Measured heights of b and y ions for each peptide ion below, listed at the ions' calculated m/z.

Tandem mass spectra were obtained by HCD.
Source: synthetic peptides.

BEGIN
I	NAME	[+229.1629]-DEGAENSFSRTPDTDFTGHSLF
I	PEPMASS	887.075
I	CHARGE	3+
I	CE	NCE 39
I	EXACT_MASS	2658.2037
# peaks
166.09   700 (y1)
279.17   300 (y2)
345.20   5098 (b1)
474.24   2600 (b2)
503.26   500 (y4)
531.26   1700 (b3)
560.28   100 (y5)
602.30   2400 (b4)
661.33   100 (y6)
661.81   1500 (b10²⁺)
712.34   800 (b11²⁺)
731.34   2500 (b5)
760.86   100 (b12²⁺)
818.38   4800 (b13²⁺)
845.38   1300 (b6)
868.90   600 (b14²⁺)
926.41   10000 (b15²⁺)
932.42   1100 (b7)
999.95   1000 (b16²⁺)
1029.46   300 (y18²⁺)
1050.47   900 (b17²⁺)
1064.98   400 (y19²⁺)
1078.98   2300 (b18²⁺)
1079.48   2400 (b8)
1166.52   300 (b9)
END

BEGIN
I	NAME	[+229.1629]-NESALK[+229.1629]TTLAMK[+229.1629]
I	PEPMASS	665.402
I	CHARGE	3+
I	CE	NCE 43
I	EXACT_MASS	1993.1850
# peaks
344.21   5298 (b1)
376.28   10000 (y1)
473.26   5200 (b2)
507.32   4500 (y2)
551.34   1700 (b6²⁺)
560.29   4800 (b3)
578.35   4199 (y3)
601.86   1200 (b7²⁺)
625.90   400 (y7²⁺)
631.32   5400 (b4)
652.38   1899 (b8²⁺)
691.44   1600 (y4)
708.93   1100 (b9²⁺)
744.41   3999 (b5)
792.49   1500 (y5)
893.53   1899 (y6)
END

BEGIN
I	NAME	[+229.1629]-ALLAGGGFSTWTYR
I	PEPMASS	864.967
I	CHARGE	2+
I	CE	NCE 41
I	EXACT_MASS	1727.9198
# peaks
175.12   3601 (y1)
301.21   10000 (b1)
338.18   1000 (y2)
414.29   6899 (b2)
439.23   600 (y3)
527.38   3401 (b3)
598.41   1500 (b4)
625.31   600 (y4)
655.43   700 (b5)
712.46   700 (b6)
726.36   400 (y5)
769.48   1899 (b7)
813.39   200 (y6)
916.55   600 (b8)
960.46   100 (y7)
1003.58   500 (b9)
1017.48   100 (y8)
1074.50   200 (y9)
1104.63   200 (b10)
1131.52   600 (y10)
1202.56   900 (y11)
1315.64   600 (y12)
1428.73   300 (y13)
1554.82   200 (b13)
END

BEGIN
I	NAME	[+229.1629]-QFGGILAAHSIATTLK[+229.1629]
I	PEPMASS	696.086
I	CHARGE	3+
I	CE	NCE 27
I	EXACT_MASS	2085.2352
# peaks
376.28   3999 (y1)
489.36   3999 (y2)
550.34   3999 (y8²⁺)
562.82   6001 (b9²⁺)
590.41   3999 (y3)
606.34   10000 (b10²⁺)
662.88   6001 (b11²⁺)
691.46   6001 (y4)
698.40   10000 (b12²⁺)
762.49   7998 (y5)
875.58   3999 (y6)
962.61   3999 (y7)
987.58   3999 (b8)
END

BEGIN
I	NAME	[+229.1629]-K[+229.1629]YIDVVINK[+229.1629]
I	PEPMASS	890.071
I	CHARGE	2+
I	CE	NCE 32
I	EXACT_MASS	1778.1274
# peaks
376.28   6201 (y1)
489.80   1100 (b4²⁺)
490.32   7100 (y2)
539.34   1100 (b5²⁺)
587.43   5898 (b1)
588.87   2200 (b6²⁺)
603.40   4700 (y3)
645.42   900 (b7²⁺)
702.47   3000 (y4)
750.49   2800 (b2)
801.54   7598 (y5)
863.58   2200 (b3)
916.57   2500 (y6)
978.60   10000 (b4)
1029.65   1801 (y7)
1077.67   3101 (b5)
1176.74   4099 (b6)
1192.71   3000 (y8)
1289.82   2200 (b7)
1403.87   1300 (b8)
END

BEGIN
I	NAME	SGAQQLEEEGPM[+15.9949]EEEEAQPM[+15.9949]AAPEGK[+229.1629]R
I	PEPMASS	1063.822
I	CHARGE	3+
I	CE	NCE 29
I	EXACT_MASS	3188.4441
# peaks
145.06   1290 (b2)
175.12   1290 (y1)
216.10   2903 (b3)
344.16   5806 (b4)
408.25   4194 (y5²⁺)
443.77   1613 (y6²⁺)
472.22   4517 (b5)
479.29   968 (y7²⁺)
552.81   645 (y8²⁺)
585.30   3225 (b6)
589.40   2903 (y3)
601.33   9678 (y9²⁺)
665.36   968 (y10²⁺)
700.88   2258 (y11²⁺)
714.34   1613 (b7)
765.40   2258 (y12²⁺)
815.49   5483 (y5)
829.92   2581 (y13²⁺)
843.38   968 (b8)
886.53   1613 (y6)
894.44   2258 (y14²⁺)
958.96   1936 (y15²⁺)
972.43   1613 (b9)
1081.01   3872 (y17²⁺)
1109.52   10000 (y18²⁺)
1174.04   3872 (y19²⁺)
1201.66   5806 (y9)
1238.56   3872 (y20²⁺)
1303.08   4194 (y21²⁺)
1359.63   3225 (y22²⁺)
END

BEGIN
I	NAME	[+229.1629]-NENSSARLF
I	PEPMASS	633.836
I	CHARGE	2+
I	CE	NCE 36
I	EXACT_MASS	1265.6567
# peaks
166.09   1300 (y1)
279.17   1200 (y2)
344.21   1801 (b1)
435.27   500 (y3)
473.26   2900 (b2)
494.75   10000 (b7²⁺)
506.31   700 (y4)
551.30   1700 (b8²⁺)
587.30   2600 (b3)
593.34   800 (y5)
674.33   2900 (b4)
680.37   1200 (y6)
761.36   4700 (b5)
794.42   4099 (y7)
832.40   3701 (b6)
923.46   2400 (y8)
END

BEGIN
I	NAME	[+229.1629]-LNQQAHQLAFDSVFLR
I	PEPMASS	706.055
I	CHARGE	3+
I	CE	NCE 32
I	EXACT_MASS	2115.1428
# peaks
175.12   1200 (y1)
288.20   200 (y2)
343.25   400 (b1)
435.27   400 (y3)
457.30   500 (b2)
461.26   5098 (b6²⁺)
525.29   10000 (b7²⁺)
534.34   200 (y4)
581.83   3601 (b8²⁺)
585.36   800 (b3)
617.35   2400 (b9²⁺)
621.37   2900 (y5)
666.86   1200 (y11²⁺)
690.88   300 (b10²⁺)
702.38   200 (y12²⁺)
713.41   2000 (b4)
736.40   1200 (y6)
748.40   1000 (b11²⁺)
784.45   4800 (b5)
791.91   400 (b12²⁺)
841.45   100 (b13²⁺)
883.47   2300 (y7)
887.46   100 (y15²⁺)
914.98   100 (b14²⁺)
921.51   1000 (b6)
954.50   3701 (y8)
971.52   100 (b15²⁺)
1067.59   3501 (y9)
1195.65   1801 (y10)
1332.71   400 (y11)
END